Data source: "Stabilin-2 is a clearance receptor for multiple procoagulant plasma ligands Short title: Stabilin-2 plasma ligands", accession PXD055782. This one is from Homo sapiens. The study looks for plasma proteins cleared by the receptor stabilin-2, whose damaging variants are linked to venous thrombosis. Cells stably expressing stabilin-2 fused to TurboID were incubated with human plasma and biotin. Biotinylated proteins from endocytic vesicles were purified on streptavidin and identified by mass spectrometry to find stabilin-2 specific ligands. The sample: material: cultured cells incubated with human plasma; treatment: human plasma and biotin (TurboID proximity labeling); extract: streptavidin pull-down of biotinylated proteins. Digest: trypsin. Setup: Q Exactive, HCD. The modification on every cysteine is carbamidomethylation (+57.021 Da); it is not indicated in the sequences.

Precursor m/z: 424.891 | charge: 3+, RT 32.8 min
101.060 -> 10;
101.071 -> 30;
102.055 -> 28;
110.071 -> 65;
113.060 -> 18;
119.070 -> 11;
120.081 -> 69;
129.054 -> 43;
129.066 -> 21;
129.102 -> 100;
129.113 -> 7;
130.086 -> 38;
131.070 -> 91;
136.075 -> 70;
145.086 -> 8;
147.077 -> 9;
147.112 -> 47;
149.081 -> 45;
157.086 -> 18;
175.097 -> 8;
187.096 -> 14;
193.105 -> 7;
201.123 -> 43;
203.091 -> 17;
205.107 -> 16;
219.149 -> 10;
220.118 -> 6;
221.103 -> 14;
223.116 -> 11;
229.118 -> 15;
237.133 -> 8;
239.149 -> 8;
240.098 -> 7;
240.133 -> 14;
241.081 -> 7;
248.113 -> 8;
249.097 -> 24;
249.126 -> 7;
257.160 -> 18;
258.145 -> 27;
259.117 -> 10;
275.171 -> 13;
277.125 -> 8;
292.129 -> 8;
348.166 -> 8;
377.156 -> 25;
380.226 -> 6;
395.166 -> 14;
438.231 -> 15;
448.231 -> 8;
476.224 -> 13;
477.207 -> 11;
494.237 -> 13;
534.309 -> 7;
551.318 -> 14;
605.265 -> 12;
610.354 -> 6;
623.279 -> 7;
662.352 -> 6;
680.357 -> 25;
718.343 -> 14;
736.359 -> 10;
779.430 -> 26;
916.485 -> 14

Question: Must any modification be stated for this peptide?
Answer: Modifications to report: none.

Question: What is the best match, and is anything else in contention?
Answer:
  VEQHVELYQK	near certain, 99%

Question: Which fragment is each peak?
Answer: 101.07 -> Q immonium; 102.06 -> E immonium; 110.07 -> H immonium; 129.10 -> y1-H2O; 130.09 -> y1-NH3; 136.08 -> Y immonium; 147.11 -> y1; 201.12 -> a2; 229.12 -> b2; 257.16 -> y2-H2O; 258.15 -> y2-NH3; 275.17 -> y2; 377.16 -> internal-EQH-H2O; 395.17 -> internal-EQH; 438.23 -> y3; 476.22 -> b4-H2O; 477.21 -> b4-NH3; 494.24 -> b4; 551.32 -> y4; 662.35 -> y5-H2O; 680.36 -> y5; 779.43 -> y6; 916.49 -> y7

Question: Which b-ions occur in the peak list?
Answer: b2 and b4.